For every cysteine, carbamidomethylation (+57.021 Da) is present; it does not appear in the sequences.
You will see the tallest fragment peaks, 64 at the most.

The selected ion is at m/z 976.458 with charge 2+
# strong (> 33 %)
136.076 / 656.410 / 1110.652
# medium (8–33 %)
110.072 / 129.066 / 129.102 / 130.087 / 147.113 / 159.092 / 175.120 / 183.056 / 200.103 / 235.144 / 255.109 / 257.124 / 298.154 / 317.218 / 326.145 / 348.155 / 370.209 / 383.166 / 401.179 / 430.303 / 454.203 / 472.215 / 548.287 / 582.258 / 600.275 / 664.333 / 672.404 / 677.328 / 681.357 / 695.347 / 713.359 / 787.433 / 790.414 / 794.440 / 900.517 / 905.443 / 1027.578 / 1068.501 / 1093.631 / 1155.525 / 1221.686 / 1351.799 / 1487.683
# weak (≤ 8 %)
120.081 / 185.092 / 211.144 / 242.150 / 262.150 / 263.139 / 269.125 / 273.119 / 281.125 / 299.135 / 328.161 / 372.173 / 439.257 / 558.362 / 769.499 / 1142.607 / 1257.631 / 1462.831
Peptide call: TTYVDDDDEEIPLALSR (very strong)
Molecular formula: C83H130N20O34
Calculated monoisotopic mass: 1950.9058 Da
Explained intensity: 22%
Backbone bonds with an ion: 8 of 16
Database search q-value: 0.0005
Fragment matches: immonium Y at 136.08, y1 at 175.12, b2-18 at 185.09, y2 at 262.15, b3-18 at 348.16, y6 at 656.41, y7 at 769.50, y9 at 1027.58, y10 at 1142.61, y11 at 1257.63, y13 at 1487.68

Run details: The study's record names Spodoptera frugiperda and Trichoplusia ni. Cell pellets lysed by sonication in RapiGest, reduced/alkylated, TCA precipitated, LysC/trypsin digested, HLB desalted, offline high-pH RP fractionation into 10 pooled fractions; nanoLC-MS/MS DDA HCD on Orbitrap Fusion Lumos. Digestion protease: trypsin. Peaks come from MaxQuant's processed lists, in which most multiply charged fragments are given as 1+.